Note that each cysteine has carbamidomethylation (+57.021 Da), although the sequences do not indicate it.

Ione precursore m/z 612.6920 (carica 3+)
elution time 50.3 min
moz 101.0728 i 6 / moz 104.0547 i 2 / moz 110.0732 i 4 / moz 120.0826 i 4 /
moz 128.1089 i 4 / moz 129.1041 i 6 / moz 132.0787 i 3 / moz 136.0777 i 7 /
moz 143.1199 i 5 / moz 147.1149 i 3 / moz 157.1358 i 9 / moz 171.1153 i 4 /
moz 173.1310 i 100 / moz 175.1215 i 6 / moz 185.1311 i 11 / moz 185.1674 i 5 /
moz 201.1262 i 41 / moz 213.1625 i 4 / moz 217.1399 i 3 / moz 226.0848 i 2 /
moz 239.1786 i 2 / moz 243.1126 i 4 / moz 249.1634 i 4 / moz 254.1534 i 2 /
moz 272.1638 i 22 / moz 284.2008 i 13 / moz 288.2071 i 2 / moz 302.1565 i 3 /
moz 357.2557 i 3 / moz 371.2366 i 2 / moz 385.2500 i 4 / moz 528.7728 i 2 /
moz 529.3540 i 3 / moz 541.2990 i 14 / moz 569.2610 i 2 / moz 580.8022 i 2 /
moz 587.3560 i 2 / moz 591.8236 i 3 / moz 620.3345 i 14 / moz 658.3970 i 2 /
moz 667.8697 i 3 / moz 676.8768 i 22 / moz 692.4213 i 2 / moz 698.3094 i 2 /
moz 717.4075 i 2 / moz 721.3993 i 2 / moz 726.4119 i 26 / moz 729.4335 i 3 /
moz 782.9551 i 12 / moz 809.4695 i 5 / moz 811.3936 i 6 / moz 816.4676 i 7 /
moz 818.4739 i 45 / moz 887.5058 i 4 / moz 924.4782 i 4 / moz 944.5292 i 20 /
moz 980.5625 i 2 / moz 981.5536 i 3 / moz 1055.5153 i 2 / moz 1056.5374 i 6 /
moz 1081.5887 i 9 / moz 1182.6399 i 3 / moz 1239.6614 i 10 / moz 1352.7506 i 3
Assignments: y1 (175.1215) | y2 (288.2071) | y4 (529.3540) | y5 (658.3970) | y6 (729.4335) | y7 (816.4676) | y8 (887.5058) | y9 (944.5292) | y10 (1081.5887) | y10++ (541.2990) | y11 (1182.6399) | y11++ (591.8236) | y12 (1239.6614) | y12++ (620.3345) | y13 (1352.7506) | y13++ (676.8768) | y14++ (726.4119) | y15++ (782.9551) | y16++ (818.4739) | b2 (201.1262) | b3 (272.1638) | b4 (385.2500) | y13-H2O++ (667.8697) | y14-H2O++ (717.4075) | y16-H2O++ (809.4695) | b3-H2O (254.1534) | a2 (173.1310) | a4 (357.2557) | internal-AI-CO (157.1358) | internal-AI (185.1311) | internal-IV-CO (185.1674) | internal-IV (213.1625) | internal-VAI (284.2008) | internal-VIGT (371.2366) | imm Q (101.0728) | imm H (110.0732)
Top hit: TVAIVIGTHGASAEQLLR
Probability: 99%
Calculated monoisotopic mass: 1835.0265 Da | Precursor error: +15.1 ppm | Backbone bonds with an ion: 15 of 17 | Protein match: Fructose-specific PTS enzymes: IIA component (levD, A0A2X0QKG5) | Position in protein: 2-19 | Protein's organism: Brochothrix thermosphacta | Stretches of unproven order: T1-V2, Q15-L16
Likely interfering peptide: GIMILEGSDYK/2 at m/z 613.32, with y1 (147.1149) | b2 (171.1153) | b3 (302.1565) | y5 (569.2610) | y6 (698.3094) | y7 (811.3936) | y8 (924.4782) | y9 (1055.5153)

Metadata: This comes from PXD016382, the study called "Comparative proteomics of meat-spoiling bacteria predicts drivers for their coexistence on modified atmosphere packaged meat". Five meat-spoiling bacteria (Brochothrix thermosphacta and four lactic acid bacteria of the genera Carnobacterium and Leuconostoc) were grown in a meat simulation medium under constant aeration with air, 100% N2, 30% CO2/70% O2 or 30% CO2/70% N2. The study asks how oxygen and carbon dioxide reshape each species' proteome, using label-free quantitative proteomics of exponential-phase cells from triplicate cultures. Sample conditions: material: bacterial cells; medium: meat simulation medium; time: exponential growth phase. Protein digestion was performed with trypsin. Precursors were fragmented using HCD; instrument: Q Exactive HF-X.